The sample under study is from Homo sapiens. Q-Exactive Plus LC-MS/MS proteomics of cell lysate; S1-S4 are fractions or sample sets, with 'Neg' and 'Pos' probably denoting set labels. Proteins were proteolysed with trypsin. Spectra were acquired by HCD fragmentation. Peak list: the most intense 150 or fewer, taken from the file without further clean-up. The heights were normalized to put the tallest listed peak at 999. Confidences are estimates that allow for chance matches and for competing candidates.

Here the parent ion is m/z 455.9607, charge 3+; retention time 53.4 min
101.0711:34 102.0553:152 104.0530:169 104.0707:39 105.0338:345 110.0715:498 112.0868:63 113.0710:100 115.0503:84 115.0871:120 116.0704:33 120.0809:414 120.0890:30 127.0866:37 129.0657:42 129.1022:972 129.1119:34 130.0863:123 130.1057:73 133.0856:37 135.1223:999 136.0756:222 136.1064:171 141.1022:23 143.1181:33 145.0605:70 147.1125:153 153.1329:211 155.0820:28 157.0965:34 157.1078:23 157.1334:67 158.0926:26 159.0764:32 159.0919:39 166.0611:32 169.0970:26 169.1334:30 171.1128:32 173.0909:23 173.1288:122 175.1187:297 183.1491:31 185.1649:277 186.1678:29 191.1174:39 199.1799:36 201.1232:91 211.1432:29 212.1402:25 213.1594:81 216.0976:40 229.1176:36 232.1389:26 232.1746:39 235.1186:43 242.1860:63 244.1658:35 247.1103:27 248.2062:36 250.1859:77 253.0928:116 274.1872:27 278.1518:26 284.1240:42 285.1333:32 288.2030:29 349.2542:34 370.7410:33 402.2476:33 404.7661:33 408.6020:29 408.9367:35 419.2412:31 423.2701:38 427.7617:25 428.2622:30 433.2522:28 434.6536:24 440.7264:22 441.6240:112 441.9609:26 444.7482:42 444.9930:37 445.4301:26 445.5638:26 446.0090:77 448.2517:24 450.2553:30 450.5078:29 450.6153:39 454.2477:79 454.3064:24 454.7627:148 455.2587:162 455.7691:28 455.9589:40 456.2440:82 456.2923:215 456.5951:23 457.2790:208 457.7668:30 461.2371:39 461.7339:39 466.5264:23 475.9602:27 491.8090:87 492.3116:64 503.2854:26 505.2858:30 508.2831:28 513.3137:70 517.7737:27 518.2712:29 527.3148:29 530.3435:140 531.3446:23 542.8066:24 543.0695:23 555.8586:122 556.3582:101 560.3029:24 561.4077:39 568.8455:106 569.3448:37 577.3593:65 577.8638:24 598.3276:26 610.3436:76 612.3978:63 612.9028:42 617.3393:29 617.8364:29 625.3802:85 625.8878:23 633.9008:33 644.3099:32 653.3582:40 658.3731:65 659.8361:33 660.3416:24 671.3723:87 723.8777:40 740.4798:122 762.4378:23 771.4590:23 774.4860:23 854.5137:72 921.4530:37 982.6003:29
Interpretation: [Carbamyl]-VLKKNPLKNLR
Assignment confidence: 85%
Chemical formula: C61H112N20O15
Theoretical neutral mass: 1364.8616 Da
Mass error: -1.0 ppm
Intensity explained: 15%
Backbone bonds with an ion: 9 of 10
Source protein: Large ribosomal subunit protein uL4 (RPL4, P36578)
Protein positions: 313-323
Organism: Homo sapiens
Residues whose order the peaks leave open: P6-L7
Assignments:
175.12  y1
288.20  y2
402.25  y3
530.34  y4
740.48  y6
370.74  y6++
854.51  y7
427.76  y7++
982.60  y8
491.81  y8++
555.86  y9++
612.40  y10++
408.60  y10+++
157.11  y1-H2O
158.09  y1-NH3
513.31  y4-NH3
115.09  a1
455.96  precursor+++
112.09  imm. R-NH3
129.11  imm. R
408.94  y10+++ isotope
492.31  y8++ isotope
531.34  y4 isotope
556.36  y9++ isotope
612.90  y10++ isotope